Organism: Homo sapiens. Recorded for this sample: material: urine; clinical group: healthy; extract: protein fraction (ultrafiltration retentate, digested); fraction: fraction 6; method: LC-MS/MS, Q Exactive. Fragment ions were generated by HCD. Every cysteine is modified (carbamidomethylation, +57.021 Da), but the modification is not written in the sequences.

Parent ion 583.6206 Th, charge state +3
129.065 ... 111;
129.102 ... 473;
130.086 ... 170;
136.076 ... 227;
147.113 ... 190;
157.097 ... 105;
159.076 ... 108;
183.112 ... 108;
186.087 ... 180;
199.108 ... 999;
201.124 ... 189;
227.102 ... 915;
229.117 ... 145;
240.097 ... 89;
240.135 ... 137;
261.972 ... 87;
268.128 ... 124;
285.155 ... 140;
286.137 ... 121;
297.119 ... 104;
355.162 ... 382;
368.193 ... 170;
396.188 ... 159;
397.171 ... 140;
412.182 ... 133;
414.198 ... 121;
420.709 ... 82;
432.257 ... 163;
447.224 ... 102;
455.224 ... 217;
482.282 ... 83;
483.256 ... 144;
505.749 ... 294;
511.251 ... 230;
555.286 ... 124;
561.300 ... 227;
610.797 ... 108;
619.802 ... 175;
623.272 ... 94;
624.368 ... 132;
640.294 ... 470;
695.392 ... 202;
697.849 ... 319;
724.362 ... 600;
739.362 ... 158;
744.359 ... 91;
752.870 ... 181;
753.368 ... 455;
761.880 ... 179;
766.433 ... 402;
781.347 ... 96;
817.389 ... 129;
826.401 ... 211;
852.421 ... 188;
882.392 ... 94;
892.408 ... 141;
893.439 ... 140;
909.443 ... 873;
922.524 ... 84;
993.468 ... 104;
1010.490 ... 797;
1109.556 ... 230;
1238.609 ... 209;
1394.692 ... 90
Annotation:
- 147.113: y1
- 432.257: y3
- 561.300: y4
- 724.362: y5
- 852.421: y6
- 909.443: y7
- 455.224: y7 2+
- 1010.490: y8
- 505.749: y8 2+
- 1109.556: y9
- 555.286: y9 2+
- 1238.609: y10
- 619.802: y10 2+
- 1394.692: y12
- 697.849: y12 2+
- 761.880: y13 2+
- 826.401: y14 2+
- 227.102: b2
- 355.162: b3
- 412.182: b4
- 511.251: b5
- 640.294: b6
- 739.362: b7
- 129.102: y1-H2O
- 130.086: y1-NH3
- 892.408: y7-NH3
- 993.468: y8-NH3
- 610.797: y10-H2O 2+
- 752.870: y13-H2O 2+
- 753.368: y13-NH3 2+
- 817.389: y14-H2O 2+
- 623.272: b6-NH3
- 199.108: a2
- 483.256: a5
- 157.097: int(GV)
- 159.076: int(TG)
- 183.112: int(VT-H2O)
- 186.087: int(QG)
- 201.124: int(VT)
- 229.117: int(VE)
- 285.155: int(QGV)
- 414.198: int(EQGV)
- 136.076: imm. Y
Match: PEQGVEVTGQYEREK (0.99)
Formula: C74H117N21O28; Calculated mass: 1747.8377 Da; Precursor error: +1.3 ppm; Bonds covered: 13 of 14; Source protein: Inter-alpha-trypsin inhibitor heavy chain H4 (ITIH4, Q14624); Protein positions: 763-777; Protein's organism: Homo sapiens; Observed mass: 1747.840 Da; Order taken from the database: R13-E14